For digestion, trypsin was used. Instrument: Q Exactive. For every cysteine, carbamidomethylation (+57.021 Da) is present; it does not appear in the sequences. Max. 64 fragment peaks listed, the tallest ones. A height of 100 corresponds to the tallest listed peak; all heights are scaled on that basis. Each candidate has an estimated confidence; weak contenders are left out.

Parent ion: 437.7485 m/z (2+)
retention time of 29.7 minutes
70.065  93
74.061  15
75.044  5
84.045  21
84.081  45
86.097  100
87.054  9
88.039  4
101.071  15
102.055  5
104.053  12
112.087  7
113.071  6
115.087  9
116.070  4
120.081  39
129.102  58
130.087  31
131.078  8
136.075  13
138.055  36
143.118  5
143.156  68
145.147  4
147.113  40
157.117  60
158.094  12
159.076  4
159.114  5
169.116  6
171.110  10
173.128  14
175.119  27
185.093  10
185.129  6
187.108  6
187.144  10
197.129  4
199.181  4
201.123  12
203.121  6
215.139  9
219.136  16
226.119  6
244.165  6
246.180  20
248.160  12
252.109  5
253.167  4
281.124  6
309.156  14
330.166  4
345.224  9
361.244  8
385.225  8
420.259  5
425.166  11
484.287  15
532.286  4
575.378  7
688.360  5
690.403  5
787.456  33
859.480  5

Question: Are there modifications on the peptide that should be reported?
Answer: No.

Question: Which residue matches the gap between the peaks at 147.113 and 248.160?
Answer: Between the peaks lies a gap of 101.047, matching threonine (T), for which the residue mass is 101.048.

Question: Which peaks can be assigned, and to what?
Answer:
147.113,y(1)
248.160,y(2)
361.244,y(3)
575.378,y(5)
690.403,y(6)
787.456,y(7)
185.093,b(2)
129.102,y(1)-H2O
130.087,y(1)-NH3
385.225,y(7)-H2O++
330.166,int DTI
70.065,immonium P
74.061,immonium T
84.081,immonium K-NH3
86.097,immonium L/I
88.039,immonium D

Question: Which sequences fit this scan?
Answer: {"SPDTILTK": "99%"}

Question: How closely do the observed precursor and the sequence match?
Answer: The error is +1.9 ppm, given a calculated m/z of 437.7477.

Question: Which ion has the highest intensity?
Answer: The peak at m/z 86.097 belongs to immonium L/I, i.e. the immonium ion of leucine or isoleucine.

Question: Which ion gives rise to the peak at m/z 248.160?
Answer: The peak at m/z 248.160 comes from y(2), that is, the last 2 residues (TK), charge 1+.